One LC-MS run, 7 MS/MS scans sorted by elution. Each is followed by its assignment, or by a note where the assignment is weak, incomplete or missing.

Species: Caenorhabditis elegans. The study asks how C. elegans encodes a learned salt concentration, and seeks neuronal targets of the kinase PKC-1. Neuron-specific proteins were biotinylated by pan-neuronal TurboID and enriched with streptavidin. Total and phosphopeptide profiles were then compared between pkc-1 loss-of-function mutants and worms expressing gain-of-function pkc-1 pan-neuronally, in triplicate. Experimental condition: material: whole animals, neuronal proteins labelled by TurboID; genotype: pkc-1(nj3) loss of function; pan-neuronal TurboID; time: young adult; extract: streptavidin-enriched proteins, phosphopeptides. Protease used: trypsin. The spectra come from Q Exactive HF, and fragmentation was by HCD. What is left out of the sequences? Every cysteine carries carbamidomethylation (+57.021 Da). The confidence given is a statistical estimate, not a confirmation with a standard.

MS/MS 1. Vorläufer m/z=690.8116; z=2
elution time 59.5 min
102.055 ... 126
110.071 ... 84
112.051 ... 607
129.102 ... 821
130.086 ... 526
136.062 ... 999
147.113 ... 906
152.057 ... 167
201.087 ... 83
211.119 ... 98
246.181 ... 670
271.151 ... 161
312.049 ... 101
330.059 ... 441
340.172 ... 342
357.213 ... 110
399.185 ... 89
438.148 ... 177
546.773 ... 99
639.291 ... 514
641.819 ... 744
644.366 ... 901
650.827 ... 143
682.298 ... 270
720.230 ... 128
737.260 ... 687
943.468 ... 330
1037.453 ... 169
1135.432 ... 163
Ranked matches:
1. NRS(ph)PSDPTAEVK [fairly confident]
Intensity explained: 74%
Bonds covered: 5 of 11
Protein: Choline kinase B2 (ckb-2, P46559)
Organism: Caenorhabditis elegans
Measured neutral mass: 1379.609 Da
What each peak is: 102.055 -> E immonium; 129.102 -> y1-H2O; 130.086 -> y1-NH3; 147.113 -> y1; 201.087 -> internal-AE; 246.181 -> y2; 271.151 -> b2; 340.172 -> b3-H3PO4; 357.213 -> y3-H2O; 399.185 -> internal-PTAE; 438.148 -> b3; 639.291 -> b6-H3PO4; 641.819 -> p-H3PO4 2+; 644.366 -> y6; 682.298 -> p-NH3 2+; 720.230 -> b6-NH3; 737.260 -> b6; 943.468 -> y9; 1037.453 -> b10-H3PO4; 1135.432 -> b10

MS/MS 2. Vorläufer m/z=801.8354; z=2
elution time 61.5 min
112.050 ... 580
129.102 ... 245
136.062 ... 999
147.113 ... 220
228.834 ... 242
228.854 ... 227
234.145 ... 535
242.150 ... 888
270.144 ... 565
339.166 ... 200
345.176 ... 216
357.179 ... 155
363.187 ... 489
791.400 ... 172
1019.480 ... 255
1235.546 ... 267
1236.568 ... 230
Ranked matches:
1. SS(ph)ISENNNNSIESK [leaning]
2. S(ph)SISENNNNSIESK [doubtful]
The fragments leave the site open.
Measured neutral mass: 1601.656 Da
What each peak is (best match): 129.102 -> y1-H2O; 147.113 -> y1; 234.145 -> y2; 270.144 -> b3-H3PO4; 345.176 -> y3-H2O; 357.179 -> b4-H3PO4; 363.187 -> y3; 791.400 -> y7; 1019.480 -> y9; 1235.546 -> y11

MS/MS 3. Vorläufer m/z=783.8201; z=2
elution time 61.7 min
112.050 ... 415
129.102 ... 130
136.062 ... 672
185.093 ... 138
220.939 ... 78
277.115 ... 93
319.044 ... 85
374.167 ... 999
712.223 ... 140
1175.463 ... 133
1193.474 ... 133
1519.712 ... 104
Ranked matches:
1. RNS(ph)CNPPSTVPSGN [tentative]
Measured neutral mass: 1565.626 Da
What each peak is: 185.093 -> internal-PS; 277.115 -> y3; 374.167 -> y4; 712.223 -> b5; 1175.463 -> b10-H2O; 1193.474 -> b10

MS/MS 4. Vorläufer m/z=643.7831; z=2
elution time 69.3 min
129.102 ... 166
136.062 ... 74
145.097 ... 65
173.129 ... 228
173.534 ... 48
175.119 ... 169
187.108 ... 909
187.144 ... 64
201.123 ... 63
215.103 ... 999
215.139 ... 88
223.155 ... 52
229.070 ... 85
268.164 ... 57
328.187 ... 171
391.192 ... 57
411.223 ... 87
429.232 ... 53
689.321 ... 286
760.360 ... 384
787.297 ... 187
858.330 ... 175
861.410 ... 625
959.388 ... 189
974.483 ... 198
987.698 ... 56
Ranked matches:
1. DVLTATQS(ph)SER [leaning]
2. DVLTAT(ph)QSSER [doubtful]
3. DVLTATQSS(ph)ER [doubtful]
The fragments leave the site open.
Protein: Nucleoporin p58/p45 (npp-4, Q9XWK3)
Organism: Caenorhabditis elegans
Measured neutral mass: 1285.552 Da
What each peak is (best match): 175.119 -> y1; 187.108 -> a2; 187.144 -> internal-LT-CO; 215.103 -> b2; 215.139 -> internal-LT; 328.187 -> b3; 391.192 -> y3; 411.223 -> b4-H2O; 429.232 -> b4; 689.321 -> y6-H3PO4; 760.360 -> y7-H3PO4; 787.297 -> y6; 858.330 -> y7; 861.410 -> y8-H3PO4; 959.388 -> y8; 974.483 -> y9-H3PO4

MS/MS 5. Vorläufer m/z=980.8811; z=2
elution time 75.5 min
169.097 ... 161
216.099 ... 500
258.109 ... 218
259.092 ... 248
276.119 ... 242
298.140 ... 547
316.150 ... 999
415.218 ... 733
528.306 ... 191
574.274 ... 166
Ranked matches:
1. VSEVIQTEEDS(ph)ADDSQE [tentative]
2. VSEVIQT(ph)EEDSADDSQE [doubtful]
3. VSEVIQTEEDSADDS(ph)QE [doubtful]
The fragments leave the site open.
Protein: Membrane magnesium transporter (emc-5, E1B6R8)
Organism: Caenorhabditis elegans
Measured neutral mass: 1959.748 Da
What each peak is (best match): 169.097 -> b2-H2O; 216.099 -> internal-SQ; 258.109 -> y2-H2O; 259.092 -> y2-NH3; 276.119 -> y2; 298.140 -> b3-H2O; 316.150 -> b3; 415.218 -> b4; 528.306 -> b5

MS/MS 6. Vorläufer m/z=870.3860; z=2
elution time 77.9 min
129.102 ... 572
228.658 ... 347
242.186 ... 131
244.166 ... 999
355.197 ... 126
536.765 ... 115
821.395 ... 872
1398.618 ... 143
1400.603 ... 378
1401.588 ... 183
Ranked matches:
1. KIS(ph)VEEEEVEDEPK [tentative]
Measured neutral mass: 1738.757 Da
What each peak is: 129.102 -> y1-H2O; 242.186 -> b2; 244.166 -> y2; 355.197 -> y3-H2O; 821.395 -> p-H3PO4 2+; 1398.618 -> b12-H3PO4; 1400.603 -> y12-H3PO4

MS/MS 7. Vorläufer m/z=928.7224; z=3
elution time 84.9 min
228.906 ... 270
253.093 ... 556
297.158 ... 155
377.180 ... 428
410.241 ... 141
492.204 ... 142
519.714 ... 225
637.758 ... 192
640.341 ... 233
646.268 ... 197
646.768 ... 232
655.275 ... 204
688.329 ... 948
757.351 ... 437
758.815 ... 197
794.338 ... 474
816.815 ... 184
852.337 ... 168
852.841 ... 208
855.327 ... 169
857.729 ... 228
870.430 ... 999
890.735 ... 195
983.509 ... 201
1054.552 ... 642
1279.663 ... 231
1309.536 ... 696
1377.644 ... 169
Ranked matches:
1. DHDQERQETST(ph)PQAILS(ph)PVDSDR [leaning]
2. DHDQERQET(ph)STPQAILS(ph)PVDSDR [doubtful]
3. DHDQERQETS(ph)TPQAILS(ph)PVDSDR [doubtful]
The fragments leave the site open.
Protein: AO13 ankyrin (unc-44, Q17343)
Organism: Caenorhabditis elegans
Measured neutral mass: 2783.145 Da
What each peak is (best match): 253.093 -> b2; 297.158 -> internal-PQA; 377.180 -> y3; 410.241 -> internal-PQAI; 492.204 -> y4; 519.714 -> b8 2+; 640.341 -> y12-H3PO4 2+; 655.275 -> b11-H3PO4 2+; 688.329 -> y6; 757.351 -> y7-H3PO4; 816.815 -> b13 2+; 852.337 -> b14 2+; 852.841 -> b14 2+ 13C; 855.327 -> y7; 870.430 -> y8-H3PO4; 983.509 -> y9-H3PO4; 1054.552 -> y10-H3PO4; 1279.663 -> y12-H3PO4; 1309.536 -> b11-H3PO4; 1377.644 -> y12